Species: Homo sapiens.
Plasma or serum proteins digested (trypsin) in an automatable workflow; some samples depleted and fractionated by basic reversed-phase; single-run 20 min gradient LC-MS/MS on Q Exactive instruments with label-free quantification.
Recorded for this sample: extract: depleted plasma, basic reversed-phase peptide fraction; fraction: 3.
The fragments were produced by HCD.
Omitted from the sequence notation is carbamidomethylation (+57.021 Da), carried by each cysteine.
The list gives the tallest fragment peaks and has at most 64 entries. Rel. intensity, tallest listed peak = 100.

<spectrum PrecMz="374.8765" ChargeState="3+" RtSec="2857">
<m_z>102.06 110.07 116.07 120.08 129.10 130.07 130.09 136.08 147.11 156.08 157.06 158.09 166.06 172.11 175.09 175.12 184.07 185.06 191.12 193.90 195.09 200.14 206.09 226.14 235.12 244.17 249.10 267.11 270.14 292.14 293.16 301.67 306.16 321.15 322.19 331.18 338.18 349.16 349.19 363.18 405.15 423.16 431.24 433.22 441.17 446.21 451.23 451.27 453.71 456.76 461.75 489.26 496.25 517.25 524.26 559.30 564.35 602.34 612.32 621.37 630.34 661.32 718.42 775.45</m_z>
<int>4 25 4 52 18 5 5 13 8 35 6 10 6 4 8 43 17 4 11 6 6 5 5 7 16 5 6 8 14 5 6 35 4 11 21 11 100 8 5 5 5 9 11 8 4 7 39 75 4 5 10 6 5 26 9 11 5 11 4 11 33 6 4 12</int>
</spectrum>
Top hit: [+42.0106]-APHGPGLIYR (probable)
PTMs: acetylation on the N-terminus; Formula: C52H79N15O13; Theoretical neutral mass: 1121.5982 Da; Mass error: +8.4 ppm; Share of listed intensity explained: 40%; Bonds covered: 8 of 9; Protein match: Alpha-2-HS-glycoprotein (AHSG, P02765); Position in protein: 19-28; Taxon: Homo sapiens; Residues the ladder does not order: A1-P2
Ion assignments: [(110.07, "Imm-H"), (136.08, "Imm-Y"), (158.09, "y1-NH3+"), (175.12, "y1+"), (226.14, "y3++"), (292.14, "int PHG"), (321.15, "y2-NH3+"), (338.18, "y2+"), (349.16, "int HGPG"), (446.21, "int PHGPG"), (451.27, "y3+"), (456.76, "y8++"), (559.30, "int PHGPGL"), (564.35, "y4+"), (621.37, "y5+"), (718.42, "y6+"), (775.45, "y7+")]